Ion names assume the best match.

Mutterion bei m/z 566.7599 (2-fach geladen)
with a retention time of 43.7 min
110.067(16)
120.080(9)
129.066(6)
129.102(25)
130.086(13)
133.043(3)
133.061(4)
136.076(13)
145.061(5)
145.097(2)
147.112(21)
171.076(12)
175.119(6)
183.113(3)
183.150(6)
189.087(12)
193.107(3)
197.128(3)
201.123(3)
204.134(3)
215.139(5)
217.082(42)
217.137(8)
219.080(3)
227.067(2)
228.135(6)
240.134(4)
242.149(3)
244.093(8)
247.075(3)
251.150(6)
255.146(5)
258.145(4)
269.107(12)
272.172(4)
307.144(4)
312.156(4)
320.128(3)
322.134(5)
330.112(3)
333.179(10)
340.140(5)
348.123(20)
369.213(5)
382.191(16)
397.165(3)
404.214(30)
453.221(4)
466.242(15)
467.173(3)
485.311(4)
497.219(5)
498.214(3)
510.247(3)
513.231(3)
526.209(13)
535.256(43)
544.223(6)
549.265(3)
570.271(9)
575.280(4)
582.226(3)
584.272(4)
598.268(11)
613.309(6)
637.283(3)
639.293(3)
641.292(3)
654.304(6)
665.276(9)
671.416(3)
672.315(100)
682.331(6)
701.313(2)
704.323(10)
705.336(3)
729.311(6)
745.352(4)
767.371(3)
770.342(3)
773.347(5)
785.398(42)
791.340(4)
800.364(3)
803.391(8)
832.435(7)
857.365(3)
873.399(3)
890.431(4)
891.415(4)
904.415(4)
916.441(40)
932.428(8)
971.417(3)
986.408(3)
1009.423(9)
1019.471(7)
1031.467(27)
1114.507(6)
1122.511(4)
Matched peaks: 147.112 -> y_1, 333.179 -> y_3, 404.214 -> y_4, 535.256 -> y_5, 672.315 -> y_6, 785.398 -> y_7, 916.441 -> y_8, 1031.467 -> y_9, 217.082 -> b_2, 348.123 -> b_3, 598.268 -> b_5, 729.311 -> b_6, 857.365 -> b_8, 986.408 -> b_9, 129.102 -> y_1-H2O, 130.086 -> y_1-NH3, 258.145 -> y_2-H2O, 654.304 -> y_6-H2O, 330.112 -> b_3-H2O, 189.087 -> a_2, 320.128 -> a_3, 570.271 -> a_5, 701.313 -> a_6, 129.066 -> int AG, 219.080 -> int DM-CO, 247.075 -> int DM, 251.150 -> int IH, 269.107 -> int HM, 382.191 -> int MIH, 397.165 -> int HMAG, 497.219 -> int DMIH, 513.231 -> int MIHM
Ranked matches: {"TDMIHMAGEK": "99%"}
Modified residues: none
Mass error: -0.0 ppm
Observed mass: 1131.505 Da

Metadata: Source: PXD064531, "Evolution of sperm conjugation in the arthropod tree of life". Conditions of this sample: organism: Cuerna striata; material: spermatostyles (pooled from several males); extract: SDS-PAGE gel slice, in-gel tryptic digest; fraction: gel slice 3. Digestion protease: trypsin. Measured on Orbitrap Fusion Lumos.